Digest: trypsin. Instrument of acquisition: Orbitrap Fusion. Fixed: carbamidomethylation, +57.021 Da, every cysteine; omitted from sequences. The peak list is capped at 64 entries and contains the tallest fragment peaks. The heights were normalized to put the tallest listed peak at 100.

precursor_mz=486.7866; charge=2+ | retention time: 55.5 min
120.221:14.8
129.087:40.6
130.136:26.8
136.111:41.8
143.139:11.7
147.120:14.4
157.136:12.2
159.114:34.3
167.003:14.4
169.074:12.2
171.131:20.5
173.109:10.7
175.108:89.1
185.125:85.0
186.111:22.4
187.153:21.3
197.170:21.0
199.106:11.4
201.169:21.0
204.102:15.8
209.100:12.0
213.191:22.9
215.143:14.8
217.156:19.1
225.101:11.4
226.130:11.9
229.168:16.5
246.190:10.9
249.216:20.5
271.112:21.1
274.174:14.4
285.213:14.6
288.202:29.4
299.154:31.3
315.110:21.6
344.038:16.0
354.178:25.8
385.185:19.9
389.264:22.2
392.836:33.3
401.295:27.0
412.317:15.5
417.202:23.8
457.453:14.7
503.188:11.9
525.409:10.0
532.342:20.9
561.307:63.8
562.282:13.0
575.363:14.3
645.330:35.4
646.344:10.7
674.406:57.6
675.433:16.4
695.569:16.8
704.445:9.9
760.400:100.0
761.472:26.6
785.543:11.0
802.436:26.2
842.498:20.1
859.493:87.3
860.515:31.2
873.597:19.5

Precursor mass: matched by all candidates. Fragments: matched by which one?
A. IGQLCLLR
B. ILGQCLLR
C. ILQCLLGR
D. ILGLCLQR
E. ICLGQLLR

A. A count of matched b and y ions gives 6 for A, 4 for B, 1 for C, 1 for D and 3 for E.

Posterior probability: 99%
Peak annotations: y2 = 288.202; y3 = 401.295; y4 = 561.307; y5 = 674.406; y6 = 802.436; y7 = 859.493